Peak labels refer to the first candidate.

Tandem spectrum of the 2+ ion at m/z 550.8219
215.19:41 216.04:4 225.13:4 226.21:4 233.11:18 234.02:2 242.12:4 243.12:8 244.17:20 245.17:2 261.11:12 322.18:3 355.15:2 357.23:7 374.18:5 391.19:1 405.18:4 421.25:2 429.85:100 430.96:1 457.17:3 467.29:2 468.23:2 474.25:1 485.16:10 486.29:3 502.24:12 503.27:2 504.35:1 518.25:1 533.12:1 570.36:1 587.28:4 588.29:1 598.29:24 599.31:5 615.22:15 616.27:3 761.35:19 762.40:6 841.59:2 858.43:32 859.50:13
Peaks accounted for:
a2	215.19
b2-H2O	225.13
b2	243.12
y2	244.17
b3-H2O	322.18
y3	357.23
y7^2+	429.85
y4 or b4-H2O	485.16
y5	598.29
y5 isotope	599.31
b5	616.27
y6	761.35
y6 isotope	762.40
y7	858.43
y7 isotope	859.50
Sequence: ELPYLQLPK
Est. probability: 0.99
Modifications: none
Elemental formula: C53H85N11O14
Monoisotopic mass: 1099.6277 Da
Mass error: +1.4 ppm
Matched intensity: 72%
Backbone bonds with an ion: 6 of 8
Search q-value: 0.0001
Organism: Bacillus subtilis
Neutral mass: 1099.629 Da
Order not shown by the fragments: E1-L2, P8-K9

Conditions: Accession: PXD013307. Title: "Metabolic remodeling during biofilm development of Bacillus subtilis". Sampled organism(s): Bacillus subtilis subsp. subtilis NCIB 3610 = ATCC 6051 = DSM 10. Digest: trypsin. Fragmentation by HCD. Low-resolution MS/MS; allow 0.5 m/z on fragment masses.